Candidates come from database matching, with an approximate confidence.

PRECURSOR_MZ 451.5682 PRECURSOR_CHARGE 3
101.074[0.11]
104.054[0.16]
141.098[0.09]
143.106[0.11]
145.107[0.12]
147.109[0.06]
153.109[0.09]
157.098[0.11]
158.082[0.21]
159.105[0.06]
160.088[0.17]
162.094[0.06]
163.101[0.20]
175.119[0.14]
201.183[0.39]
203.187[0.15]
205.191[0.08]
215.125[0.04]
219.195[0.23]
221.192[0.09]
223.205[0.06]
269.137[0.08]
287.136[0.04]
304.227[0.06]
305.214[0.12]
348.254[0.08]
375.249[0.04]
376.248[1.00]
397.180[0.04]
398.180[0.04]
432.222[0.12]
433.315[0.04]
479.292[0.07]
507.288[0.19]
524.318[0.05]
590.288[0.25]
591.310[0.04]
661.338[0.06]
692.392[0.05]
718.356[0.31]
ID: (+304.21)-AMQGAGTQER
Probability correct: 99%
Molecular formula: C47[13C]7H93N18[15N]O19S; Calculated monoisotopic mass: 1351.6821 Da; Error: +0.5 ppm; Bonds covered: 7 of 9; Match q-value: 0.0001; Precursor neutral mass: 1351.683 Da; Residues the ladder does not order: G6-T7, Q8-E9
Peak assignments:
104.054 M immonium
175.119 y1+
287.136 y2-NH3+
305.214 tag ion
348.254 a1+
376.248 b1+
432.222 y3+
479.292 a2+
507.288 b2+
590.288 y5+
661.338 y6+
718.356 y7+

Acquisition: Sample source (organism): Homo sapiens. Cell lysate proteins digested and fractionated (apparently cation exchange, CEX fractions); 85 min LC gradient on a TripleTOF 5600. Protease used: trypsin. Spectrometer: TripleTOF 5600.